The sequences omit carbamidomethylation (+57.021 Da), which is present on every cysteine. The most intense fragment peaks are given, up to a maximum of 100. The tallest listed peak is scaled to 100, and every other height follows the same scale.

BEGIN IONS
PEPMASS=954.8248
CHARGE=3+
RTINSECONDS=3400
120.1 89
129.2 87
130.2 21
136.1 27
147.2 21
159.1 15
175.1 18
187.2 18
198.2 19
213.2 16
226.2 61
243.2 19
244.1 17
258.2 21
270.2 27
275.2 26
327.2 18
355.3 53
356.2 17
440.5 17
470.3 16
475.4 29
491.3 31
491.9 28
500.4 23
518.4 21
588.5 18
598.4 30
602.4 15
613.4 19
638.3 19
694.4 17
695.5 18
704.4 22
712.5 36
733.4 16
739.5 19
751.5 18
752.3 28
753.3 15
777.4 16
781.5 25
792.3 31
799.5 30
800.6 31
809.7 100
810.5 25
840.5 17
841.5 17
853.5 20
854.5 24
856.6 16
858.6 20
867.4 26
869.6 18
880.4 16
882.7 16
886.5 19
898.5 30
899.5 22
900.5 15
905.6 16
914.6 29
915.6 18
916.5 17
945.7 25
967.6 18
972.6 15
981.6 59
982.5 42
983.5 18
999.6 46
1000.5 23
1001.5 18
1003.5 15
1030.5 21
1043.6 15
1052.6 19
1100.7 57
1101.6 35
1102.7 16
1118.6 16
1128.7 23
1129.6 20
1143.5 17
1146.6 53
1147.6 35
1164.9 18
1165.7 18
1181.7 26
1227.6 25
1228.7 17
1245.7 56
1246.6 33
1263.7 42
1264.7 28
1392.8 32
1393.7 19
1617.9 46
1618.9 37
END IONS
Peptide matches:
1. KNPDGTVSVTFVPQEYGEYYLTVKK, 99%
PTMs: none | Molecular formula: C132H200N30O41 | Monoisotopic mass: 2861.4487 Da | Matched intensity: 55% | Bond coverage: 18 of 24 | Protein's organism: Exaiptasia diaphana | Measured neutral mass: 2861.453 Da
Peak identities: 120.1: immonium F, 129.2: y1-H2O, 136.1: immonium Y, 147.2: y1, 226.2: b2-NH3, 243.2: b2, 258.2: y2-NH3, 275.2: y2, 475.4: y4, 500.4: b10²⁺, 588.5: y5, 613.4: b6, 694.4: b7-H2O, 712.5: b7, 751.5: y6, 781.5: b8-H2O, 799.5: b8, 800.6: b15²⁺, 809.7: y13²⁺, 880.4: b9-H2O, 898.5: b9, 899.5: b9 iso1, 914.6: y7, 915.6: y7 iso1, 981.6: b10-H2O, 982.5: b10-H2O iso1, 999.6: b10, 1000.5: b10 iso1, 1043.6: y8, 1100.7: y9, 1101.6: y9 iso1, 1118.6: a11, 1128.7: b11-H2O, 1146.6: b11, 1147.6: b11 iso1, 1227.6: b12-H2O, 1228.7: b12-H2O iso1, 1263.7: y10, 1264.7: y10 iso1, 1392.8: y11, 1393.7: y11 iso1, 1617.9: y13, 1618.9: y13 iso1

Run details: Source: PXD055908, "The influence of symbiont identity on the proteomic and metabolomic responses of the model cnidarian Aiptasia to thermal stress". The biological source of the sample is Exaiptasia diaphana. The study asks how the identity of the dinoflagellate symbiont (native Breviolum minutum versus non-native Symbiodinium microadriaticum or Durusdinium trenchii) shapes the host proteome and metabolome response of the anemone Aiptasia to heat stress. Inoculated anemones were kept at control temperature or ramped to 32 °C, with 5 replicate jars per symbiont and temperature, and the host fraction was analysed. Experimental condition: material: host tissue fraction (symbionts removed). Digestion: trypsin. The instrument in this experiment was Orbitrap Fusion Lumos; ions were fragmented by HCD. Fragment tolerance: 0.5 m/z.